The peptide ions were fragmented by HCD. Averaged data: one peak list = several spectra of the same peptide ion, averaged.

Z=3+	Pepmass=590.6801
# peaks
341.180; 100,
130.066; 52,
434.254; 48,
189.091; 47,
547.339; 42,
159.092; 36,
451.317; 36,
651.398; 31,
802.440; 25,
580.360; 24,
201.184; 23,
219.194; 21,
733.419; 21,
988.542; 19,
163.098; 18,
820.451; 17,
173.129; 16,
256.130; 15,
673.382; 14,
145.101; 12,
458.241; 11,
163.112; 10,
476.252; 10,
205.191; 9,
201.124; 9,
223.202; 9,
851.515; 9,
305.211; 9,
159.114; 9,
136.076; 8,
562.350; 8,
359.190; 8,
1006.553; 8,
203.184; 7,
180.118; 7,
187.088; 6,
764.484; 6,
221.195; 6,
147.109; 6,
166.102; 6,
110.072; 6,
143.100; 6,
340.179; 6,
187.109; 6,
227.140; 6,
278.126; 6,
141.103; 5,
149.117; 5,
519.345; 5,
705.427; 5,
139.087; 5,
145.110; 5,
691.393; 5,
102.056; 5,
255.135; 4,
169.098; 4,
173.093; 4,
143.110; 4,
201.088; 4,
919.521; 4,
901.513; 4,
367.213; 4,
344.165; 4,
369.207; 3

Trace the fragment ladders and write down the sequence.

Taking the precursor at m/z 590.6801 with its charge of 3+, we get a neutral mass of 1769.018 Da.

y series | from C-terminus | start H2O + H+ (19.018):
y1 451.317: +432.299 = K(+304.21)
y2 580.360: +129.043 = E
y3 651.398: +71.038 = A
y4 764.484: +113.086 = L/I
y5 851.515: +87.031 = S
From the final y ion to the whole peptide (MH+): 918.51 = an unassigned stretch

Reading the b ions from the N-terminus, with a proton (1.007) as the start:
b1 434.254: +433.247 = E with the terminal +304.21
b2 547.339: +113.085 = L/I
b3 733.419: +186.080 = W
b4 820.451: +87.032 = S
b5 919.521: +99.070 = V
b6 1006.553: +87.032 = S

Match: (+304.21)-EIWSVSLAEK(+304.21), calculated mass 1769.018 Da. The masses do not tell L from I, so that choice is not read from the ladders.

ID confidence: confident, 99%
Explained peaks: 102.056 [immonium E] | 159.092 [immonium W] | 305.211 [cleaved tag] | 434.254 [b1] | 451.317 [y1] | 519.345 [a2] | 547.339 [b2] | 562.350 [y2-18] | 580.360 [y2] | 651.398 [y3] | 705.427 [a3] | 733.419 [b3] | 764.484 [y4] | 802.440 [b4-18] | 820.451 [b4] | 851.515 [y5] | 901.513 [b5-18] | 919.521 [b5] | 988.542 [b6-18] | 1006.553 [b6]